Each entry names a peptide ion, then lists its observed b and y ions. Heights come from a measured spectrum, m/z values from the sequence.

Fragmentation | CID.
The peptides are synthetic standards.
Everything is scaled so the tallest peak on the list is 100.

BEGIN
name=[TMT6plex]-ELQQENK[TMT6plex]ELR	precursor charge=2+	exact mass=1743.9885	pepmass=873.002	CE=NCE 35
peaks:
288.203, 41 y2
359.213, 38 b1
417.246, 12 y3
444.777, 14 y5^2
472.297, 30 b2
509.298, 8 y6^2
600.355, 62 b3
637.357, 8 y8^2
664.882, 8 b7^2
693.899, 100 y9^2
728.414, 33 b4
729.404, 56 b8^2
774.503, 21 y4
785.946, 82 b9^2
857.457, 97 b5
888.546, 79 y5
971.500, 3 b6
1017.589, 50 y6
1145.648, 65 y7
1273.706, 20 y8
1328.757, 12 b7
1386.790, 94 y9
1457.800, 58 b8
1570.884, 58 b9
END

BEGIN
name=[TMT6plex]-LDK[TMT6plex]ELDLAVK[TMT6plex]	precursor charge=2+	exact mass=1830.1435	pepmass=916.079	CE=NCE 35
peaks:
343.254, 1 b1
376.276, 28 y1
458.281, 15 b2
475.344, 15 y2
529.337, 2 b5^2
546.381, 10 y3
586.850, 9 b6^2
643.392, 3 b7^2
659.465, 85 y4
678.911, 12 b8^2
687.442, 69 y8^2
728.445, 8 b9^2
744.956, 3 y9^2
774.492, 8 y5
815.539, 11 b3
887.576, 18 y6
944.582, 14 b4
1016.619, 10 y7
1057.666, 7 b5
1172.693, 100 b6
1285.777, 13 b7
1356.814, 21 b8
1373.877, 21 y8
1455.882, 24 b9
1488.904, 4 y9
END

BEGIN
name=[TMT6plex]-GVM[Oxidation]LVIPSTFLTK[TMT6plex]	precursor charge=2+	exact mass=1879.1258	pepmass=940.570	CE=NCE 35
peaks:
376.276, 8 y1
386.260, 8 b2
477.323, 8 y2
533.295, 4 b3
590.407, 4 y3
646.380, 8 b4
737.476, 4 y4
745.448, 27 b5
858.532, 35 b6
1022.608, 100 y7
1135.692, 35 y8
1234.761, 12 y9
1347.845, 8 y10
END

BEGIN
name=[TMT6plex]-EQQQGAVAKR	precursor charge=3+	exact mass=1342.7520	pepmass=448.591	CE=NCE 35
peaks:
175.119, 48 y1
237.163, 13 y4^2
272.682, 22 y5^2
301.193, 20 y6^2
303.214, 20 y2
359.213, 17 b1
365.222, 13 y7^2
374.251, 50 y3
429.251, 7 y8^2
473.319, 57 y4
487.271, 39 b2
493.281, 7 y9^2
544.357, 28 y5
585.327, 28 b9^2
601.378, 100 y6
615.330, 39 b3
729.437, 15 y7
743.389, 9 b4
800.410, 11 b5
871.447, 4 b6
END

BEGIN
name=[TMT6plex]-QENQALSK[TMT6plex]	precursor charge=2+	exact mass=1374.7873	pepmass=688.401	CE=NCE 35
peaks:
358.229, 31 b1
376.276, 53 y1
445.269, 7 y6^2
463.308, 56 y2
487.271, 100 b2
509.790, 4 y7^2
576.392, 49 y3
601.314, 27 b3
647.429, 58 y4
729.373, 25 b4
775.488, 16 y5
800.410, 47 b5
889.530, 56 y6
913.494, 45 b6
1000.526, 25 b7
1018.573, 55 y7
END

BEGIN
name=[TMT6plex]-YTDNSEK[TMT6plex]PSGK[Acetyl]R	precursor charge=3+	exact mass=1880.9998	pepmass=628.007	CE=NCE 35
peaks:
345.224, 3 y2
393.234, 8 b1
402.246, 3 y3
472.298, 48 y6^2
489.278, 3 y4
494.281, 4 b2
536.819, 6 y7^2
580.335, 10 y8^2
586.331, 40 y5
609.308, 100 b3
637.357, 68 y9^2
648.845, 54 b7^2
694.870, 8 y10^2
697.372, 3 b8^2
723.351, 8 b4
740.888, 10 b9^2
745.394, 26 y11^2
769.399, 11 b10^2
810.383, 4 b5
854.451, 43 b11^2
939.426, 19 b6
943.589, 3 y6
END

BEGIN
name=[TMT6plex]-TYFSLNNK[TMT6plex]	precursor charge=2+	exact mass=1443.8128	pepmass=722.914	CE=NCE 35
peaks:
331.218, 30 b1
359.226, 9 y4^2
376.276, 19 y1
402.742, 5 y5^2
476.277, 28 y6^2
490.319, 35 y2
494.281, 42 b2
557.808, 53 y7^2
604.362, 65 y3
641.350, 100 b3
717.446, 14 y4
728.382, 19 b4
804.478, 72 y5
841.466, 21 b5
951.546, 70 y6
955.509, 21 b6
1069.552, 16 b7
1114.609, 56 y7
END

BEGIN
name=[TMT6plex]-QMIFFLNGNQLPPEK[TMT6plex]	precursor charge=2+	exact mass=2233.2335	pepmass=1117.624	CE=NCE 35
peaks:
358.229, 6 b1
376.276, 13 y1
489.269, 10 b2
505.318, 3 y2
602.353, 27 b3
699.424, 100 y4
749.422, 13 b4
812.508, 15 y5
873.493, 2 y13^2
896.490, 15 b5
939.013, 3 y14^2
940.567, 2 y6
1009.574, 14 b6
1054.609, 8 y7
1123.617, 4 b7
1180.639, 4 b8
1225.674, 9 y9
1294.682, 5 b9
1338.758, 6 y10
1422.740, 15 b10
1485.826, 6 y11
1535.824, 45 b11
1632.877, 11 b12
1745.979, 5 y13
1858.972, 4 b14
1877.019, 2 y14
END

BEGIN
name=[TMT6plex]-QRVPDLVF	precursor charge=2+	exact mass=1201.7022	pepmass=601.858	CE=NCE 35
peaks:
265.155, 2 y2
358.229, 2 b1
413.243, 100 b5^2
469.785, 41 b6^2
514.330, 5 b2
519.319, 83 b7^2
590.318, 3 y5
613.398, 2 b3
689.387, 1 y6
825.478, 4 b5
845.488, 2 y7
938.562, 9 b6
1037.630, 4 b7
END

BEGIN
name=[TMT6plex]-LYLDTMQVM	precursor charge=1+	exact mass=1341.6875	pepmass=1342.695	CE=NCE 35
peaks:
506.318, 7 b2
619.402, 8 b3
734.429, 43 b4
835.476, 19 b5
966.517, 28 b6
1000.448, 1 y8
1094.575, 84 b7
1193.644, 100 b8
END

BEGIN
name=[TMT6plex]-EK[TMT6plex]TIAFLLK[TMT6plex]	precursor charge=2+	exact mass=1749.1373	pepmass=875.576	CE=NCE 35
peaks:
359.213, 8 b1
375.260, 3 y4^2
376.276, 64 y1
465.805, 3 b4^2
489.360, 38 y2
501.323, 11 b5^2
574.858, 29 b6^2
602.444, 30 y3
631.400, 36 b7^2
687.942, 12 b8^2
696.473, 100 y8^2
716.471, 30 b2
749.512, 37 y4
817.518, 30 b3
820.549, 57 y5
930.602, 34 b4
933.633, 22 y6
1001.640, 41 b5
1034.681, 31 y7
1148.708, 45 b6
1261.792, 57 b7
1374.876, 77 b8
1391.939, 19 y8
END